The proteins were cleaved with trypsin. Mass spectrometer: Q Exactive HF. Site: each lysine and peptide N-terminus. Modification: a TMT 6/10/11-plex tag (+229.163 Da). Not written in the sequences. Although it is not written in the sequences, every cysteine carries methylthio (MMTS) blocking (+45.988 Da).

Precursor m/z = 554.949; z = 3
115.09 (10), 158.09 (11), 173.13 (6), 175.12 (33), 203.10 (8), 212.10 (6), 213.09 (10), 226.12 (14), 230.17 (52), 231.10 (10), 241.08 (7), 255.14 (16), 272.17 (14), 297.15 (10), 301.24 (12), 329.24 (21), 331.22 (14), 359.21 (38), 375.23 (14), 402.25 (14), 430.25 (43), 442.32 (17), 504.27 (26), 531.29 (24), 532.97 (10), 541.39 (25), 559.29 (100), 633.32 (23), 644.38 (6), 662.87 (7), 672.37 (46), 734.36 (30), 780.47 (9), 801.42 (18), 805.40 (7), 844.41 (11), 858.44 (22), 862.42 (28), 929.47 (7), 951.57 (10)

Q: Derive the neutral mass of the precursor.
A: Mass (neutral) 1661.825 Da, computed as (m/z − 1.00728) × 3.

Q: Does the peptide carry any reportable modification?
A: No.

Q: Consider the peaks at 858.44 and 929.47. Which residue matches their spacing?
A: The peaks are 71.03 apart, matching alanine (A) with residue mass 71.04.

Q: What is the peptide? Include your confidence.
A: EAELEGATEETVR
Confidence: confident

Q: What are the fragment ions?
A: 158.09 is y1-NH3+, 175.12 is y1+, 203.10 is internal TE-CO, 213.09 is internal TE-H2O, 230.17 is tag ion, 231.10 is internal TE, 331.22 is a1+, 359.21 is b1+, 375.23 is y3+, 402.25 is a2+, 430.25 is b2+, 504.27 is y4+, 531.29 is a3+, 559.29 is b3+, 633.32 is y5+, 644.38 is a4+, 672.37 is b4+, 734.36 is y6+, 801.42 is b5+, 805.40 is y7+, 844.41 is y8-H2O+, 858.44 is b6+, 862.42 is y8+, 929.47 is b7+

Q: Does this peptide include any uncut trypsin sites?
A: Zero.

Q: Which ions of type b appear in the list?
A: b1, b2, b3, b4, b5, b6 and b7.

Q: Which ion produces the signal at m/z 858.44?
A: Peak at m/z 858.44, assigned b6+: the first 6 residues (EAELEG), charge 1+.